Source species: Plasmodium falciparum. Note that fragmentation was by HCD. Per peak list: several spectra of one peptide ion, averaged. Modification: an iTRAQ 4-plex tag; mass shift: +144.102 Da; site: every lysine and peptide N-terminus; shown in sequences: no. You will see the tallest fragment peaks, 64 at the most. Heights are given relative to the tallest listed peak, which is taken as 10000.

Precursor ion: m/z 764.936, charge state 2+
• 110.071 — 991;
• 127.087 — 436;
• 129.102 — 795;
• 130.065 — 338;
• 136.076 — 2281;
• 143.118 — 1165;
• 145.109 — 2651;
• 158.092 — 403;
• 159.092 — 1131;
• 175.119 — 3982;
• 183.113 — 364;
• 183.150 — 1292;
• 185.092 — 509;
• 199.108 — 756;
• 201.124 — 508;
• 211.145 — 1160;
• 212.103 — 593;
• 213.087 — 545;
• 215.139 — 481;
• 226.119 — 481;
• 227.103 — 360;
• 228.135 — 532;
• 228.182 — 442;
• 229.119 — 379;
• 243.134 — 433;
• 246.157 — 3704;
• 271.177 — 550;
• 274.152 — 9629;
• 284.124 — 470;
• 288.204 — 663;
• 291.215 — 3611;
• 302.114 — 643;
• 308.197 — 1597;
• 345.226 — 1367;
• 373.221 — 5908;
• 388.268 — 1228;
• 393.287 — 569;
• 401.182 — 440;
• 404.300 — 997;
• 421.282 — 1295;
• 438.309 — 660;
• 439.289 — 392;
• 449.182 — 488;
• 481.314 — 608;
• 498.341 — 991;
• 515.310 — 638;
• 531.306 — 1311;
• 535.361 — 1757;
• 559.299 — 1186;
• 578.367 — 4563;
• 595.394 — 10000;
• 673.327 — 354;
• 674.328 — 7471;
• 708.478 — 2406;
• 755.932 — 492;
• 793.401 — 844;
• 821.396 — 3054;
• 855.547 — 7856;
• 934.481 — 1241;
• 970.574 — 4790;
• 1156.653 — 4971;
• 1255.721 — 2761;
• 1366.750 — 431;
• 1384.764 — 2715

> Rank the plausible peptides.
EVWDFLPPIIR, confident, 99%

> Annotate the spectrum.
175.119 y1 | 288.204 y2 | 498.341 y4 | 595.394 y5 | 708.478 y6 | 855.547 y7 | 970.574 y8 | 1156.653 y9 | 1255.721 y10 | 274.152 b1 | 373.221 b2 | 559.299 b3 | 674.328 b4 | 821.396 b5 | 934.481 b6 | 158.092 y1-NH3 | 271.177 y2-NH3 | 481.314 y4-NH3 | 578.367 y5-NH3 | 246.157 a1 | 345.226 a2 | 531.306 a3 | 793.401 a5 | 755.932 prec-H2O²⁺ | 183.150 int(LP-CO) | 211.145 int(LP) | 302.114 int(WD) | 308.197 int(LPP) | 401.182 int(VWD) | 421.282 int(LPPI) | 449.182 int(WDF) | 159.092 W immonium | 145.109 tag ion

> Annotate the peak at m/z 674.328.
The peak at m/z 674.328 is the ion b4, which here means the first 4 residues (EVWD), charge 1+.

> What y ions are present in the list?
y1, y2, y4, y5, y6, y7, y8, y9 and y10.

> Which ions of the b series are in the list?
b1, b2, b3, b4, b5 and b6.